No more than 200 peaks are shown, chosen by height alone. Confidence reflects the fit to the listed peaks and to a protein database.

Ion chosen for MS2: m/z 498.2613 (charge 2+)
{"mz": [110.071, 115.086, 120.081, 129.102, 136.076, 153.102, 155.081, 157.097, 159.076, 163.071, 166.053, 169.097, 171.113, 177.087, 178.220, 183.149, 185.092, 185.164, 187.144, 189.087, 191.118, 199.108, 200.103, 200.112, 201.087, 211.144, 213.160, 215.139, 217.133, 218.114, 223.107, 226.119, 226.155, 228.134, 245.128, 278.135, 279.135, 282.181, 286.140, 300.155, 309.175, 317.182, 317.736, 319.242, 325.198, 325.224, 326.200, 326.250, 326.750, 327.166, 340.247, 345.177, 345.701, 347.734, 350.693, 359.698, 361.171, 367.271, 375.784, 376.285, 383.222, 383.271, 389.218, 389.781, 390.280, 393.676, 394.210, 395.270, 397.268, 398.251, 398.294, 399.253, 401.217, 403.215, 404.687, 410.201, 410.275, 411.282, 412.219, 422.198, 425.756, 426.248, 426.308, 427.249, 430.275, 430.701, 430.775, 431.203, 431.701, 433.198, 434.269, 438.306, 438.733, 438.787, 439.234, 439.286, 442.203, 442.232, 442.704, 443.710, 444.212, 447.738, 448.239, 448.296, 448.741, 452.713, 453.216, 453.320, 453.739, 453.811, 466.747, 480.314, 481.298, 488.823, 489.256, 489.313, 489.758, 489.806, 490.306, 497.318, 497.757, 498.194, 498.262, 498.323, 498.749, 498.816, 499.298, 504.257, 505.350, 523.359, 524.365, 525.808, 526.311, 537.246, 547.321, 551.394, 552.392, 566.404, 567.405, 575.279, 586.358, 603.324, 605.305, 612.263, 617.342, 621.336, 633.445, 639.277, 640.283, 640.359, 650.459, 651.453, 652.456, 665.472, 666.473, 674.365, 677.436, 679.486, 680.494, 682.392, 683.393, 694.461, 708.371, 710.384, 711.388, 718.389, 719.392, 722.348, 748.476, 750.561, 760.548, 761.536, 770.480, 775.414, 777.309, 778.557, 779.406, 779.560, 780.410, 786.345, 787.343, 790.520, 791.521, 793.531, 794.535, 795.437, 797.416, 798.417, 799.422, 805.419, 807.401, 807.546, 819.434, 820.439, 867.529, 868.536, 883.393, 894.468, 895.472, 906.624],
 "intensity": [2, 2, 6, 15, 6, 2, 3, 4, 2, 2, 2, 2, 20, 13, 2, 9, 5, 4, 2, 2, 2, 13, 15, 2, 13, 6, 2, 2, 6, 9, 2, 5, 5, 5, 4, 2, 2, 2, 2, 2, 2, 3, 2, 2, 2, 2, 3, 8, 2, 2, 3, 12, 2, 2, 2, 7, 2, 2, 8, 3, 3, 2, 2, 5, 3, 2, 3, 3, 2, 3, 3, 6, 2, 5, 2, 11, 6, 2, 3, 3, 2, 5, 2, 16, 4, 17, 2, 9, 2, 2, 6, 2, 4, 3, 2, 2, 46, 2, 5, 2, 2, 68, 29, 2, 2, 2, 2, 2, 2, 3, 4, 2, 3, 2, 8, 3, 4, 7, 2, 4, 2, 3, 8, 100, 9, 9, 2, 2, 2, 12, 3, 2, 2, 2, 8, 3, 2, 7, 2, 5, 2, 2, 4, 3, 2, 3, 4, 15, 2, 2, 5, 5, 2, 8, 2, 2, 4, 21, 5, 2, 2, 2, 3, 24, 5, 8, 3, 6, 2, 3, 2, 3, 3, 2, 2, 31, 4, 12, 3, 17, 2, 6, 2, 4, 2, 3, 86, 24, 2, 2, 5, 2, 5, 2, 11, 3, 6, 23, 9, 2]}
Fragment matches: 177.087 -> y2+ +SA, 278.135 -> y3+ +T, 547.321 -> y5+ +RI, 710.384 -> y6+ +Y, 797.416 -> y7+ +S, 894.468 -> y8+ +P, 447.738 -> y8++, 199.108 -> b2+ +TP, 286.140 -> b3+ +S, 605.305 -> b5+ +YR, 718.389 -> b6+ +I, 359.698 -> b6++, 819.434 -> b7+ +T, 453.739 -> b8++ +S, 159.076 -> y2-H2O+, 779.406 -> y7-H2O+, 438.733 -> y8-H2O++, 350.693 -> b6-H2O++, 401.217 -> b7-H2O++, 171.113 -> a2+, 489.256 -> p-H2O++, 498.262 -> p++, 504.257 -> internal-PSYR, 617.342 -> internal-PSYRI, 136.076 -> imm(Y), 200.112 -> b2+ isotope, 439.234 -> y8-H2O++ isotope, 448.239 -> y8++ isotope, 448.741 -> y8++ 2nd isotope, 489.758 -> p-H2O++ isotope, 711.388 -> y6+ isotope, 719.392 -> b6+ isotope, 780.410 -> y7-H2O+ isotope, 798.417 -> y7+ isotope, 799.422 -> y7+ 2nd isotope, 820.439 -> b7+ isotope, 895.472 -> y8+ isotope
Candidates, best first: {"TPSYRITSA": 0.99}
Formula: C43H70N12O15
Mass error: -0.3 ppm
Share of listed intensity explained: 33%
Bond coverage: 8 of 8
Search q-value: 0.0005
Order taken from the database: none
Likely interfering peptide: KPKVIIVQA (2+), giving 218.114 -> y2+, 226.155 -> b2+, 317.182 -> y3+, 453.320 -> b4+, 566.404 -> b5+, 679.486 -> b6+, 778.557 -> b7+

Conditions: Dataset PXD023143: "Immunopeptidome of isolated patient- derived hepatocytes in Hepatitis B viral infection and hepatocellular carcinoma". The sample comes from Homo sapiens. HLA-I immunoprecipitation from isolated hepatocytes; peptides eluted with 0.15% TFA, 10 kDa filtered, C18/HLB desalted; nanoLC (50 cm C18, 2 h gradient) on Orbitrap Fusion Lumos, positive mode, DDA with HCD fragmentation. Experimental condition: extract: HLA-I bound peptides (immunoprecipitation). Peptides analyzed as is, no protease digest. Acquisition details: instrument Orbitrap Fusion Lumos, fragmentation HCD.